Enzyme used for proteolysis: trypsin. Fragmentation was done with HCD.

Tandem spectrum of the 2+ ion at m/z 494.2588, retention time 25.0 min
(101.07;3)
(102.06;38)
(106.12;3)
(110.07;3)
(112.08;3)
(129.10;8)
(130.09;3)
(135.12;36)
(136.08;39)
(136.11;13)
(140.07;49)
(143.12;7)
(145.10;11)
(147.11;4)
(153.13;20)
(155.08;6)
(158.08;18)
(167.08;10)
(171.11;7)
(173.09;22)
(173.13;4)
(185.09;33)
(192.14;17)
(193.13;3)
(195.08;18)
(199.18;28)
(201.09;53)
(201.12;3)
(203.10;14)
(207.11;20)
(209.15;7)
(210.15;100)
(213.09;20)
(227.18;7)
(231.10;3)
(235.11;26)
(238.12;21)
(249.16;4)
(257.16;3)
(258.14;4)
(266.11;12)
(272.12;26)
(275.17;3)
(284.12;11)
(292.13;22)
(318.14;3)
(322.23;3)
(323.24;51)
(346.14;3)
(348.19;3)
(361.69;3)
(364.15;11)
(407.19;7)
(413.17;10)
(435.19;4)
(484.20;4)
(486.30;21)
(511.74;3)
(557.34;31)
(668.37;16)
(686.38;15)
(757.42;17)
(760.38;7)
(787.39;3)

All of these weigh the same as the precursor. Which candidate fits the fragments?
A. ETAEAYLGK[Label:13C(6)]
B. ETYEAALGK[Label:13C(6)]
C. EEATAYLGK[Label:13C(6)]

Choose A, ETAEAYLGK[Label:13C(6)].

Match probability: 99%
Fragment annotation:
* 102.06 = a1
* 135.12 = y1-H2O
* 136.08 = Imm-Y
* 136.11 = y1-NH3
* 143.12 = LG-CO internal
* 145.10 = TA-CO internal
* 153.13 = y1
* 155.08 = TA-H2O internal
* 171.11 = LG internal
* 173.09 = TA internal
* 192.14 = y2-H2O
* 193.13 = y2-NH3
* 201.09 = AE internal
* 203.10 = a2
* 207.11 = AY-CO internal
* 210.15 = y2
* 213.09 = b2-H2O
* 231.10 = b2
* 235.11 = AY internal
* 272.12 = AEA internal
* 284.12 = b3-H2O
* 323.24 = y3
* 346.14 = EAY-H2O internal
* 348.19 = AYL internal
* 364.15 = EAY internal
* 413.17 = b4-H2O
* 435.19 = AEAY internal
* 484.20 = b5-H2O
* 486.30 = y4
* 557.34 = y5
* 668.37 = y6-H2O
* 686.38 = y6
* 757.42 = y7